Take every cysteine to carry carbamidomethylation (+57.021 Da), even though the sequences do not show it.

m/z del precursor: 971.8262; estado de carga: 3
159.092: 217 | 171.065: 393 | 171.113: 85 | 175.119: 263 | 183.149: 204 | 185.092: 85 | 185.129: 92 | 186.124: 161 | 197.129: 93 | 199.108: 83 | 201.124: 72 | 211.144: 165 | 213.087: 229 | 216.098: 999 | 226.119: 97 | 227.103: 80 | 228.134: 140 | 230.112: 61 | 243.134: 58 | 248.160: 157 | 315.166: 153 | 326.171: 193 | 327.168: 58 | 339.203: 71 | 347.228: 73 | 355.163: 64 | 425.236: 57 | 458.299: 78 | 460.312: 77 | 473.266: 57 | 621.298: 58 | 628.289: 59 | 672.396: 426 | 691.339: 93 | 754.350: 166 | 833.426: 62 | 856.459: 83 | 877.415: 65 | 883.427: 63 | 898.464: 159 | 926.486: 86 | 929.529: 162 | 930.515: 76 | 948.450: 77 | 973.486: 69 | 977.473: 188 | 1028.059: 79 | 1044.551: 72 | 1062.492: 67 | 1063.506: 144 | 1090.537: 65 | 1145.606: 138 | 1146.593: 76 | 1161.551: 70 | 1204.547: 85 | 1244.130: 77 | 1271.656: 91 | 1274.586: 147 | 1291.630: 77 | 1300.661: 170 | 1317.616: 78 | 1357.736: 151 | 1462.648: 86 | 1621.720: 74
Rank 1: TNVGGPSSSFGIWHELVTDGTVPDIVTK
Match confidence: 0.90
Formula: C130H201N33O43
Precursor error: +0.4 ppm
Bonds covered: 11 of 27
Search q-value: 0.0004
Observed mass: 2912.457 Da
Marked peaks:
159.092	imm W
216.098	b2
248.160	y2
315.166	b3
326.171	PDI internal
347.228	y3
355.163	b4-17
425.236	VPDI internal
460.312	y4
672.396	y6
929.529	y9
1044.551	y10
1063.506	b21-17(2+)
1145.606	y11
1161.551	b23-17(2+)
1271.656	y24(2+)
1291.630	y25-17(2+)
1357.736	y13

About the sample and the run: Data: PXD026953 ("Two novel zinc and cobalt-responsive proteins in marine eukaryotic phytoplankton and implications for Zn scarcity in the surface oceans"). The sample: organism: Thalassiosira pseudonana; strain: CCMP1335; material: whole cells; treatment: cobalt added (no zinc); time: log phase; medium: EDTA-buffered trace metal seawater medium. Proteolytic enzyme: trypsin. MS used: Q Exactive.